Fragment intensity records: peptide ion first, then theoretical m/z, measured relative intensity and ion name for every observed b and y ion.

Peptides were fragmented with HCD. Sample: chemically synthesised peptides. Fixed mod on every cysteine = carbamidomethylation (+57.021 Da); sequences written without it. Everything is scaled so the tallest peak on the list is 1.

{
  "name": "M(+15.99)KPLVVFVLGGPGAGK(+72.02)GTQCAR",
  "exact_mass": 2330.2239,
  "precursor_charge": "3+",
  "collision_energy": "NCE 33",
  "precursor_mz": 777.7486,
  "x": [175.119, 246.156, 276.138, 416.243, 475.230, 486.274, 585.343, 616.296, 644.807, 684.411, 692.314, 831.480, 930.548, 949.452, 1043.632, 1077.511, 1157.675, 1231.585, 1288.606],
  "ab": [0.40, 0.11, 0.15, 0.19, 0.07, 0.12, 0.15, 1.00, 0.17, 0.39, 0.15, 0.64, 0.31, 0.26, 0.11, 0.25, 0.10, 0.59, 0.29],
  "annotation": ["y1", "y2", "b2", "b7 2+", "y8 2+", "b4", "b5", "y12 2+", "y13 2+", "b6", "y6", "b7", "b8", "y8", "b9", "y10", "b11", "y12", "y13"]
}

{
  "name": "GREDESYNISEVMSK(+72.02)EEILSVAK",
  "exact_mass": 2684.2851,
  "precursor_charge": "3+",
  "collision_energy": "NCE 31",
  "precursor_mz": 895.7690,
  "x": [147.113, 159.113, 218.150, 317.218, 404.250, 476.194, 517.334, 532.736, 587.242, 674.274, 759.461, 837.337, 888.504, 951.380, 1028.444, 1064.464, 1088.620, 1141.528, 1175.652, 1270.097, 1280.539, 1306.692, 1379.607, 1510.648, 1534.803, 1621.835],
  "ab": [1.00, 0.16, 0.78, 0.46, 0.57, 0.16, 0.12, 0.40, 0.07, 0.18, 0.05, 0.14, 0.65, 0.29, 0.14, 0.21, 0.41, 0.27, 0.64, 0.12, 0.86, 0.49, 0.71, 0.29, 0.08, 0.12],
  "annotation": ["y1", "y3 2+", "y2", "y3", "y4", "b8 2+", "y5", "b9 2+", "b5", "b6", "y7", "b7", "y8", "b8", "b17 2+", "b9", "y9", "b19 2+", "y10", "b22 2+", "b11", "y11", "b12", "b13", "y13", "y14"]
}

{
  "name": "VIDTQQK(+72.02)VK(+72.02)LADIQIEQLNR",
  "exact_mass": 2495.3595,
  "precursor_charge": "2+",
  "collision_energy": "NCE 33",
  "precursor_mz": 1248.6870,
  "x": [175.119, 213.160, 289.162, 328.187, 402.246, 429.234, 530.305, 659.347, 685.352, 772.431, 885.468, 900.490, 1013.574, 1128.601, 1199.638, 1312.722, 1512.838, 1611.906, 1812.023],
  "ab": [0.61, 0.12, 0.12, 0.12, 0.14, 0.08, 0.28, 0.30, 0.14, 0.15, 0.24, 0.29, 0.41, 0.48, 1.00, 0.59, 0.88, 0.41, 0.11],
  "annotation": ["y1", "b2", "y2", "b3", "y3", "b4", "y4", "y5", "b6", "y6", "b7", "y7", "y8", "y9", "y10", "y11", "y12", "y13", "y14"]
}

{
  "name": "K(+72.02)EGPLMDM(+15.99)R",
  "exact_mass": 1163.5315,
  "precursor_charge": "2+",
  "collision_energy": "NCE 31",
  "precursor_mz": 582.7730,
  "x": [175.119, 299.166, 322.154, 330.166, 341.157, 387.187, 389.683, 422.199, 437.181, 568.222, 597.324, 681.306, 728.365, 778.359, 835.380, 843.392, 964.423],
  "ab": [0.48, 0.03, 0.41, 0.50, 0.01, 0.25, 0.03, 0.07, 0.17, 0.12, 0.03, 0.16, 0.03, 0.37, 1.00, 0.06, 0.19],
  "annotation": ["y1", "b5 2+", "y2", "b2", "y5 2+", "b3", "y6 2+", "b7 2+", "y3", "y4", "b5", "y5", "b6", "y6", "y7", "b7", "y8"]
}

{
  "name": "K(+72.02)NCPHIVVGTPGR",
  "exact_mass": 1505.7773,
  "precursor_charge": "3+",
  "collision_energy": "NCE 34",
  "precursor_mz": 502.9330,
  "x": [165.100, 175.119, 232.140, 315.166, 329.193, 430.241, 468.275, 487.262, 516.801, 586.331, 685.399, 798.483, 935.542, 1032.595, 1077.551],
  "ab": [0.02, 0.14, 0.02, 0.17, 0.21, 0.08, 0.16, 0.62, 0.13, 0.82, 1.00, 0.42, 0.11, 0.13, 0.01],
  "annotation": ["y3 2+", "y1", "y2", "b2", "y3", "y4", "y9 2+", "y5", "y10 2+", "y6", "y7", "y8", "y9", "y10", "b9"]
}

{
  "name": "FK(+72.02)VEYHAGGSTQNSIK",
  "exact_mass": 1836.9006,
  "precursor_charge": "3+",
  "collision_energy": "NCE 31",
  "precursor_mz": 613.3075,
  "x": [147.113, 260.197, 347.229, 348.192, 438.716, 447.260, 461.272, 474.235, 481.749, 502.745, 531.256, 550.278, 576.303, 589.330, 625.296, 631.810, 690.378, 696.331, 739.366, 745.865, 777.410, 789.863, 834.432, 845.923, 876.425, 891.453, 947.462, 962.490, 1099.549, 1262.612, 1377.643, 1391.655],
  "ab": [0.34, 0.11, 0.09, 0.68, 0.35, 0.14, 0.11, 0.03, 0.01, 0.01, 0.06, 0.65, 0.15, 0.03, 0.03, 0.25, 0.04, 0.31, 0.07, 1.00, 0.05, 0.04, 0.14, 0.29, 0.01, 0.63, 0.02, 0.57, 0.09, 0.02, 0.01, 0.01],
  "annotation": ["y1", "y2", "y3", "b2", "b6 2+", "b3", "y4", "b7 2+", "y10 2+", "b8 2+", "b9 2+", "y11 2+", "b4", "y5", "b11 2+", "y12 2+", "y6", "y13 2+", "b5", "y14 2+", "y7", "b14 2+", "y8", "y15 2+", "b6", "y9", "b7", "y10", "y11", "y12", "b12", "y13"]
}

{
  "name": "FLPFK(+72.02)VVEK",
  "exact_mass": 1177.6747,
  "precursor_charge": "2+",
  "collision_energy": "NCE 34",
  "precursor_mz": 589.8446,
  "x": [147.113, 261.160, 276.155, 375.224, 459.768, 474.292, 516.310, 674.408, 821.477, 918.529],
  "ab": [0.22, 0.12, 0.09, 0.06, 1.00, 0.07, 0.07, 0.33, 0.40, 0.74],
  "annotation": ["y1", "b2", "y2", "y3", "y7 2+", "y4", "y8 2+", "y5", "y6", "y7"]
}

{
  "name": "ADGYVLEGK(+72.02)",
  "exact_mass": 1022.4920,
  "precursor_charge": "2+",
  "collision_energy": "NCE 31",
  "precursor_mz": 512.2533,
  "x": [187.071, 219.134, 244.093, 309.179, 390.711, 405.198, 407.156, 506.225, 518.282, 617.350, 780.414, 837.435, 952.462],
  "ab": [0.68, 0.07, 0.32, 0.03, 0.07, 0.72, 0.02, 0.04, 0.83, 1.00, 0.26, 0.74, 0.21],
  "annotation": ["b2", "y1", "b3", "y5 2+", "y6 2+", "y3", "b4", "b5", "y4", "y5", "y6", "y7", "y8"]
}

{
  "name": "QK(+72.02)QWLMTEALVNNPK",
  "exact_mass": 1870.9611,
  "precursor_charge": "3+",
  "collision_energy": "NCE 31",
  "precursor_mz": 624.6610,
  "x": [147.113, 244.166, 322.164, 329.182, 342.706, 358.208, 378.224, 378.706, 442.745, 457.241, 472.251, 494.750, 558.790, 571.320, 615.332, 643.320, 684.404, 755.441, 756.404, 772.401, 872.459, 884.484, 887.444, 985.531, 988.492, 1116.572, 1117.535],
  "ab": [0.98, 0.76, 0.32, 0.51, 0.03, 0.10, 0.04, 0.13, 0.02, 0.73, 1.00, 0.05, 0.04, 0.60, 0.18, 0.25, 0.42, 0.70, 0.47, 0.10, 0.05, 0.28, 0.25, 0.44, 0.04, 0.25, 0.06],
  "annotation": ["y1", "y2", "b4 2+", "b2", "y6 2+", "y3", "y7 2+", "b5 2+", "y8 2+", "b3", "y4", "b7 2+", "y10 2+", "y5", "y11 2+", "b4", "y6", "y7", "b5", "y13 2+", "y14 2+", "y8", "b6", "y9", "b7", "y10", "b8"]
}

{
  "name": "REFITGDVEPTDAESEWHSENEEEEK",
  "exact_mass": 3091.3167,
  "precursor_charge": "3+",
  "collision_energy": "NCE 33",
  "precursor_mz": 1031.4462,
  "x": [147.113, 276.155, 433.219, 546.303, 565.733, 658.773, 704.373, 766.810, 777.326, 819.400, 866.850, 906.369, 918.468, 993.401, 1023.414, 1047.510, 1050.469, 1130.460, 1245.611, 1316.539, 1344.570, 1360.638, 1409.092, 1560.718, 1776.792],
  "ab": [0.18, 0.14, 0.05, 0.09, 0.17, 0.13, 0.06, 0.09, 0.08, 0.58, 0.07, 0.14, 0.22, 0.50, 0.10, 1.00, 0.08, 0.41, 0.08, 0.16, 0.10, 0.20, 0.12, 0.10, 0.13],
  "annotation": ["y1", "y2", "b3", "b4", "y9 2+", "y10 2+", "b6", "y12 2+", "y6", "b7", "y14 2+", "y7", "b8", "y8", "y17 2+", "b9", "b18 2+", "y9", "b11", "y10", "b23 2+", "b12", "b24 2+", "b14", "b16"]
}

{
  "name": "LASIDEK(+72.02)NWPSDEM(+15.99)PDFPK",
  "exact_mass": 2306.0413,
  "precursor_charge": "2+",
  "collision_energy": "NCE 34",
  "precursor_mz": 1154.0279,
  "x": [147.113, 185.128, 244.166, 272.160, 391.234, 603.314, 1178.503],
  "ab": [0.29, 0.45, 1.00, 0.44, 0.54, 0.92, 0.56],
  "annotation": ["y1", "b2", "y2", "b3", "y3", "y5", "y10"]
}

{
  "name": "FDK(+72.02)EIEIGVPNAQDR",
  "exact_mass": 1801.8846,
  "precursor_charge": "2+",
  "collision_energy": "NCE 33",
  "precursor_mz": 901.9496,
  "x": [175.119, 263.103, 290.146, 418.204, 463.219, 489.242, 592.261, 603.284, 700.337, 705.345, 799.406, 834.388, 856.427, 969.511, 1098.554, 1103.562, 1211.638, 1340.680],
  "ab": [0.34, 0.04, 0.03, 0.04, 0.35, 0.03, 0.22, 0.03, 1.00, 0.09, 0.13, 0.08, 1.00, 0.42, 0.59, 0.03, 0.30, 0.16],
  "annotation": ["y1", "b2", "y2", "y3", "b3", "y4", "b4", "y5", "y6", "b5", "y7", "b6", "y8", "y9", "y10", "b9", "y11", "y12"]
}

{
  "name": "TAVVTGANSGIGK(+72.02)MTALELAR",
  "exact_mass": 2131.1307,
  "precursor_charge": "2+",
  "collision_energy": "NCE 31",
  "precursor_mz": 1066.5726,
  "x": [173.092, 175.119, 246.156, 272.160, 359.240, 371.229, 472.277, 488.283, 529.298, 600.335, 601.367, 672.404, 709.887, 773.452, 801.410, 802.427, 822.935, 881.462, 904.492, 930.996, 971.516, 980.530, 1016.049, 1161.630, 1274.714, 1331.735, 1359.694, 1418.767, 1532.810, 1603.847, 1660.869, 1761.916, 1773.905, 1860.985],
  "ab": [0.35, 0.37, 0.11, 1.00, 0.24, 0.32, 0.12, 0.16, 0.12, 0.14, 0.14, 0.11, 0.05, 0.18, 0.05, 0.01, 0.02, 0.10, 0.11, 0.05, 0.03, 0.01, 0.03, 0.74, 0.15, 0.21, 0.05, 0.30, 0.15, 0.05, 0.16, 0.24, 0.02, 0.05],
  "annotation": ["b2", "y1", "y2", "b3", "y3", "b4", "b5", "y4", "b6", "b7", "y5", "y6", "y13 2+", "y7", "b9", "y15 2+", "b17 2+", "y17 2+", "y8", "y18 2+", "b11", "y19 2+", "y20 2+", "y10", "y11", "y12", "b14", "y13", "y14", "y15", "y16", "y17", "b18", "y18"]
}

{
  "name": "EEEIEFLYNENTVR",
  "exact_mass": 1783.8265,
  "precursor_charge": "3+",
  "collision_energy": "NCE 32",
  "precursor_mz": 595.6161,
  "x": [175.119, 259.092, 274.187, 375.235, 388.135, 448.217, 489.278, 501.219, 578.293, 618.321, 630.262, 732.363, 777.330, 890.414, 895.427, 1008.511, 1155.579, 1167.520, 1284.622],
  "ab": [0.53, 0.26, 0.07, 0.12, 0.17, 0.03, 0.40, 0.14, 0.04, 0.33, 0.18, 1.00, 0.27, 0.04, 0.63, 0.13, 0.02, 0.01, 0.02],
  "annotation": ["y1", "b2", "y2", "y3", "b3", "y7 2+", "y4", "b4", "y9 2+", "y5", "b5", "y6", "b6", "b7", "y7", "y8", "y9", "b9", "y10"]
}